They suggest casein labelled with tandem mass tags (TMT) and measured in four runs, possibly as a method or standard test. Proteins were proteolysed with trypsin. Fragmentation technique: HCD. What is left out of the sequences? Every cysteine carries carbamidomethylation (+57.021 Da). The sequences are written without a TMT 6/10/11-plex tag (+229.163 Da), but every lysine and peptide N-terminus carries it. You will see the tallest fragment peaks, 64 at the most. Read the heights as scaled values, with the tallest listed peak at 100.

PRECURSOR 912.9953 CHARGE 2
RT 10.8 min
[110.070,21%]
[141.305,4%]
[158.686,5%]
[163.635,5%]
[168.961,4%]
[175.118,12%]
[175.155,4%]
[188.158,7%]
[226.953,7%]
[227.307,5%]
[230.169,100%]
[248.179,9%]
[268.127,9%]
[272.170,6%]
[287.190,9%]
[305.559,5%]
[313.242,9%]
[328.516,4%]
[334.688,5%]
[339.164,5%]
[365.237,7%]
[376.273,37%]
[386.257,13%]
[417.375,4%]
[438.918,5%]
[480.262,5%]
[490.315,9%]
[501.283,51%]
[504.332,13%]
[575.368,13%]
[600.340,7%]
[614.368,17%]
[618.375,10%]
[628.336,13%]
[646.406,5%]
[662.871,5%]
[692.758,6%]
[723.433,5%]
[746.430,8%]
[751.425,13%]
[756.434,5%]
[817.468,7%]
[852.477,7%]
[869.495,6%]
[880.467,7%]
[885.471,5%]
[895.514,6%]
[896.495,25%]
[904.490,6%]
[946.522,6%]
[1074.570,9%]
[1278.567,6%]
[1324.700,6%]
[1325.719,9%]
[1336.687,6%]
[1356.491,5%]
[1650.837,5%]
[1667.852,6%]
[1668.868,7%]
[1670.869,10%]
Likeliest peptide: GVDLHEQAQQNK
Match confidence: high
Elemental formula: C72[13C]8H131N21[15N]2O25 | Precursor mass error: -7.4 ppm | Backbone bonds with an ion: 11 of 11 | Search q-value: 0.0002
Ion assignments:
[110.070,21%] immonium H
[141.305,4%] unassigned
[158.686,5%] unassigned
[163.635,5%] unassigned
[168.961,4%] unassigned
[175.118,12%] unassigned
[175.155,4%] unassigned
[188.158,7%] unassigned
[226.953,7%] unassigned
[227.307,5%] unassigned
[230.169,100%] tag ion
[248.179,9%] unassigned
[268.127,9%] unassigned
[272.170,6%] unassigned
[287.190,9%] b1
[305.559,5%] unassigned
[313.242,9%] unassigned
[328.516,4%] unassigned
[334.688,5%] unassigned
[339.164,5%] unassigned
[365.237,7%] unassigned
[376.273,37%] y1
[386.257,13%] b2
[417.375,4%] unassigned
[438.918,5%] unassigned
[480.262,5%] unassigned
[490.315,9%] y2
[501.283,51%] b3
[504.332,13%] unassigned
[575.368,13%] unassigned
[600.340,7%] unassigned
[614.368,17%] b4
[618.375,10%] y3
[628.336,13%] unassigned
[646.406,5%] unassigned
[662.871,5%] unassigned
[692.758,6%] unassigned
[723.433,5%] a5
[746.430,8%] y4
[751.425,13%] b5
[756.434,5%] unassigned
[817.468,7%] y5
[852.477,7%] a6
[869.495,6%] unassigned
[880.467,7%] b6
[885.471,5%] unassigned
[895.514,6%] unassigned
[896.495,25%] unassigned
[904.490,6%] p-NH3^2
[946.522,6%] unassigned
[1074.570,9%] y7
[1278.567,6%] unassigned
[1324.700,6%] y9
[1325.719,9%] unassigned
[1336.687,6%] unassigned
[1356.491,5%] unassigned
[1650.837,5%] unassigned
[1667.852,6%] unassigned
[1668.868,7%] unassigned
[1670.869,10%] unassigned